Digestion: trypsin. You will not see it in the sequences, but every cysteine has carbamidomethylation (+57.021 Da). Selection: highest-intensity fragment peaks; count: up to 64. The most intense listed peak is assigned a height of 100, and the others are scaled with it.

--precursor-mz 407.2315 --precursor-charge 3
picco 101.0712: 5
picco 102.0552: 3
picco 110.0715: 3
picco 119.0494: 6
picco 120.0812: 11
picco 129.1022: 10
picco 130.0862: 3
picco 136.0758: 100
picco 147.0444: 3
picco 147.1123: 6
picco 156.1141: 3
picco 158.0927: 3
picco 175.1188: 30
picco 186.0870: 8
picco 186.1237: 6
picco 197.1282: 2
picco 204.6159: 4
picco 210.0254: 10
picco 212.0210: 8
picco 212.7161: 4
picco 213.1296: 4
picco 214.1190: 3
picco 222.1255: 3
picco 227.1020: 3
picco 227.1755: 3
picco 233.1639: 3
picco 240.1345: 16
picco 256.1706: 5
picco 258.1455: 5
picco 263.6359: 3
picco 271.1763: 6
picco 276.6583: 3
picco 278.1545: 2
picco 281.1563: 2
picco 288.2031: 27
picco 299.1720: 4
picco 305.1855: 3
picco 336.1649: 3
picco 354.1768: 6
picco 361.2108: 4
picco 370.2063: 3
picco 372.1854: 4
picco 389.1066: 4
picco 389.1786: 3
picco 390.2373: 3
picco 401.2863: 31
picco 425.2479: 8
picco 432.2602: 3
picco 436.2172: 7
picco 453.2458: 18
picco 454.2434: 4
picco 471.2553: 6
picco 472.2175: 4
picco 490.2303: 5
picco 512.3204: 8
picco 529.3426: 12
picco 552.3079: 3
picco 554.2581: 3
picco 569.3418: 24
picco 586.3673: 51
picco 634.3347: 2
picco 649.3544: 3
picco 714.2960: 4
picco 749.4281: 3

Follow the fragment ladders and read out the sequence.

The precursor sits at m/z 407.2315 with charge 3+, so the neutral mass is 1218.673 Da.

The y ladder begins at 19.018 (water plus a proton) and is read from the C-terminus:
y1 175.1188: +156.1010 = R
y2 288.2031: +113.0843 = L/I
y3 401.2863: +113.0832 = L/I
y4 529.3426: +128.0563 = Q
y5 586.3673: +57.0247 = G
y6 749.4281: +163.0608 = Y
The gap from the last y ion to the whole peptide (MH+) is 470.25, which corresponds to residues left unassigned

b fragments, read from the N-terminus, starting with one proton (1.007):
b2 258.1455: +257.1382 = a gap (could be E + K, or R + T, in either order)
b3 372.1854: +114.0399 = N
b4 471.2553: +99.0699 = V

So far the sequence reads [257.1382 Da]NVYGQLLR, with masses in place of the unread parts. Any L could be I.

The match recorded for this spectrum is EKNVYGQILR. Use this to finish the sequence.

257.1382: EK, 257.138 by calculation
Total: 1218.672 Da calculated, 1218.673 Da from the precursor.

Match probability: 0.99
Fragment matches: Imm-Y 136.08, y5 586.37, y3 401.29, y1 175.12, y2 288.20, y5-NH3 569.34, b4-H2O 453.25, b2-H2O 240.13, y4 529.34, internal GQ 186.09, y4-NH3 512.32, b3-H2O 354.18, b4 471.26, y2-NH3 271.18, internal NV-CO 186.12, Imm-Q 101.07, b2 258.15, b3 372.19, internal GQI 299.17, y1-NH3 158.09, internal NV 214.12, y6 749.43, internal IL 227.18, a1 102.06